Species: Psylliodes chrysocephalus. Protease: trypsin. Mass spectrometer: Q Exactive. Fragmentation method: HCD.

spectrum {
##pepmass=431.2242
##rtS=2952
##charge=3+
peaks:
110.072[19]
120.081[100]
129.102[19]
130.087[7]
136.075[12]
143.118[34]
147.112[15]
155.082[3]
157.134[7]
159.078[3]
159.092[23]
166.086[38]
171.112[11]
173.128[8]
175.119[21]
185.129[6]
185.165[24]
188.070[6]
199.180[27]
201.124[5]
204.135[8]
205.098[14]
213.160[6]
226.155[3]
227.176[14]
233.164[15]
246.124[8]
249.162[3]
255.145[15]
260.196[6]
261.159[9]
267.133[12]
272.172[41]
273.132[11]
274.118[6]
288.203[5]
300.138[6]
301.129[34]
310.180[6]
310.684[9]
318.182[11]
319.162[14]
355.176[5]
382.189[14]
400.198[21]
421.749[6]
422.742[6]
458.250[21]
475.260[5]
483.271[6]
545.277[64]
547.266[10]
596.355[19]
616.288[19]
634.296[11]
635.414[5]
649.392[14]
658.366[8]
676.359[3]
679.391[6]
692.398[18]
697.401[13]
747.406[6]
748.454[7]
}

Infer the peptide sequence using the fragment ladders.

Neutral mass 1290.651 Da (precursor m/z 431.2242, 3+).

y series, read from the C-terminus, starting from water plus a proton (19.018):
y1 175.119: +156.101 = R
y2 272.172: +97.053 = P
y3 458.250: +186.078 = W
y4 545.277: +87.027 = S
y5 658.366: +113.089 = L/I
Delta (MH+ - last y): 633.29 = a gap, not read here

b series from the N-terminal end, starting value H+ (1.007):
b2 301.129: +300.122 = perhaps H + Y, or N + W (order unknown)
b3 400.198: +99.069 = V
b4 547.266: +147.068 = F
b5 634.296: +87.030 = S

Reading, N- to C-terminus: (300.122 Da)VFSLSWPR (unresolved stretches are given as masses). Each L may be isoleucine.

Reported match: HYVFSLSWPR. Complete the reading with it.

HY weighs 300.122, for the gap of 300.122.
Whole peptide: calculated 1290.651 Da, measured 1290.651.

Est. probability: 0.99
Fragment annotation: 110.07 imm. H, 120.08 imm. F, 136.08 imm. Y, 159.09 imm. W, 173.13 internal-SL-CO, 175.12 y1, 201.12 internal-SL, 246.12 internal-SW-CO, 255.15 y2-NH3, 272.17 y2, 273.13 a2, 274.12 internal-SW, 301.13 b2, 382.19 b3-H2O, 400.20 b3, 458.25 y3, 545.28 y4, 547.27 b4, 616.29 b5-H2O, 634.30 b5, 658.37 y5